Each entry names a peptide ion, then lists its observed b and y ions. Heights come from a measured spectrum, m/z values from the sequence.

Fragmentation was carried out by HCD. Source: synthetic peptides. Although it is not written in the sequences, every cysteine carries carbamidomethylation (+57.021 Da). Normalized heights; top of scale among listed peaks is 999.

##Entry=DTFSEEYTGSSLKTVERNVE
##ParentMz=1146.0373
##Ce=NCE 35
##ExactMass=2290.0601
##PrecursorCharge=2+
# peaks
217.082   666 b2, 364.150   339 b3, 451.182   295 b4, 517.273   487 y4, 580.225   151 b5, 646.315   396 y5,
659.852   115 y12^2+, 709.268   321 b6, 710.376   213 y13^2+, 745.384   435 y6, 791.907   295 y14^2+, 846.432   999 y7,
856.429   187 y15^2+, 872.331   78 b7, 920.950   166 y16^2+, 964.466   297 y17^2+, 973.379   53 b8, 974.527   610 y8,
1022.977   62 b18^2+, 1038.000   169 y18^2+, 1087.611   285 y9, 1174.643   394 y10, 1261.675   284 y11, 1318.696   731 y12,
1419.744   579 y13, 1582.807   130 y14
END

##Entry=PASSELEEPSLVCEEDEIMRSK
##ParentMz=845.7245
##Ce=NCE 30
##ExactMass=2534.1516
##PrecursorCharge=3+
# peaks
147.113   96 y1, 169.097   460 b2, 234.145   62 y2, 256.129   264 b3, 343.161   58 b4, 382.210   46 y6^2+,
390.246   125 y3, 472.204   214 b5, 504.245   64 y8^2+, 521.286   162 y4, 585.288   179 b6, 634.370   154 y5,
648.782   237 y10^2+, 698.316   113 y11^2+, 714.330   196 b7, 754.858   65 y12^2+, 763.413   152 y6, 798.374   76 y13^2+,
843.373   408 b8, 846.900   999 y14^2+, 878.440   182 y7, 911.422   259 y15^2+, 975.943   259 y16^2+, 1007.483   233 y8,
1027.458   99 b10, 1032.485   289 y17^2+, 1097.006   112 y18^2+, 1136.525   170 y9, 1140.522   241 y19^2+, 1140.542   241 b11,
1184.038   340 y20^2+, 1219.557   151 y21^2+, 1239.610   54 b12, 1296.556   516 y10, 1395.624   210 y11, 1692.793   131 y14
END

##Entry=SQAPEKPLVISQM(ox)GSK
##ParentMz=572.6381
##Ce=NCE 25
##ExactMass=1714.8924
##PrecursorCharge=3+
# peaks
147.113   9 y1, 216.098   662 b2, 234.145   4 y2, 283.634   3 y5^2+, 287.135   312 b3, 291.166   12 y3,
321.166   1 b6^2+, 327.150   30 y6^2+, 369.693   7 b7^2+, 383.692   93 y7^2+, 384.188   29 b4, 426.235   62 b8^2+,
433.226   11 y8^2+, 438.202   21 y4, 475.769   48 b9^2+, 513.230   10 b5, 532.311   16 b10^2+, 538.294   32 y10^2+,
566.260   45 y5, 575.827   7 b11^2+, 602.342   54 y11^2+, 639.856   1 b12^2+, 641.325   6 b6, 653.292   241 y6,
666.863   17 y12^2+, 713.374   4 b13^2+, 715.390   832 y13^2+, 738.378   2 b7, 750.908   999 y14^2+, 766.376   174 y7,
814.937   5 y15^2+, 851.462   37 b8, 865.445   36 y8, 950.531   75 b9, 978.529   5 y9, 1063.615   8 b10,
1075.582   86 y10, 1203.677   3 y11, 1332.719   2 y12
END